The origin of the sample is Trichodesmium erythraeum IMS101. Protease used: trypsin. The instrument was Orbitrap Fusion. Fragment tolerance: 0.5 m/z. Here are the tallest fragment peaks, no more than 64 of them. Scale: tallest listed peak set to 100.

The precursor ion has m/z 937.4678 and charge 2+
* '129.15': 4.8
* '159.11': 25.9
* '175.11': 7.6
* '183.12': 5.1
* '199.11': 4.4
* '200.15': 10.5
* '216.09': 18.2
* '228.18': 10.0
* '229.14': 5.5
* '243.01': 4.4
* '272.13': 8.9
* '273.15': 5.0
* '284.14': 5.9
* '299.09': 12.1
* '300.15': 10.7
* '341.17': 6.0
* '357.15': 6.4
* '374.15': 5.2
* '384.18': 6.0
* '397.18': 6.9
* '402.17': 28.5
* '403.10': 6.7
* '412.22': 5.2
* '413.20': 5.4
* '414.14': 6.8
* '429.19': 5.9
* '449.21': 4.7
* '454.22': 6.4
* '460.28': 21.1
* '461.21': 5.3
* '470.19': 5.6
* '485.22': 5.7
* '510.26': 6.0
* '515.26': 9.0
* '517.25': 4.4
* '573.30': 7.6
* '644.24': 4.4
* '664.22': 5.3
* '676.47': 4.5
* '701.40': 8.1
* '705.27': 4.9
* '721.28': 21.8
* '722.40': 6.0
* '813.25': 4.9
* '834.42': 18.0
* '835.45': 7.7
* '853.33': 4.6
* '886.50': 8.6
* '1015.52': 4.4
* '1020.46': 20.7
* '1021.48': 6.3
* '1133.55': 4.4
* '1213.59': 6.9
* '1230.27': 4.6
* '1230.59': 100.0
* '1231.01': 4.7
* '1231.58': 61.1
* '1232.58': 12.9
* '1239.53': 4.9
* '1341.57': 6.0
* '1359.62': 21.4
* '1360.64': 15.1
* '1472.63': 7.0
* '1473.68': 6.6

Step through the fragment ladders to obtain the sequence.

The precursor has m/z 937.4678 and charge 2+, which gives a neutral mass of 1872.921 Da.

y ions read from the C-terminal end; the starting point is water plus a proton (19.018):
y1 175.11: +156.09 = R
y(n) 664.22: +489.11 = a gap (residues unknown)
y(n) 721.28: +57.06 = G
y(n) 834.42: +113.14 = L/I
y(n) 1020.46: +186.04 = W
y(n) 1133.55: +113.09 = L/I
y(n) 1230.59: +97.04 = P
y(n) 1359.62: +129.03 = E
y(n) 1472.63: +113.01 = L/I
Step from the last y ion to MH+: 401.30 = a gap (residues unknown)

The b ions, taken from the N-terminus, build up from a proton (1.007):
b2 216.09: +215.08 = a gap that may be K/Q + S, or N + T (this step gives no order)
b3 402.17: +186.08 = W
b4 515.26: +113.09 = L/I
b5 644.24: +128.98 = E

Partial sequence: [gap 215.08]WLEPLWLG[gap 489.11]R. L stands for leucine or isoleucine, which have the same mass.

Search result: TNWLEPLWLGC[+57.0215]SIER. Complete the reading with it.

215.08 Da is TN, whose residues add up to 215.091.
489.11 Da is C[+57.0215]SIE, whose residues add up to 489.189.
Peptide mass: 1872.919 Da (calculated).

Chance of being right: 0.99
Interpreted peaks:
1230.59	y10+
402.17	b3+
159.11	imm(W)
721.28	y6+
1359.62	y11+
1020.46	y8+
216.09	b2+
834.42	y7+
1360.64	y11+ 13C
515.26	b4+
835.45	y7+ 13C
175.11	y1+
1472.63	y12+
1213.59	y10-NH3+
403.10	b3+ 13C
1473.68	y12+ 13C
1021.48	y8+ 13C
384.18	b3-H2O+
722.40	y6+ 13C
1341.57	y11-H2O+
664.22	y5+
374.15	a3+
199.11	b2-NH3+
644.24	b5+
1133.55	y9+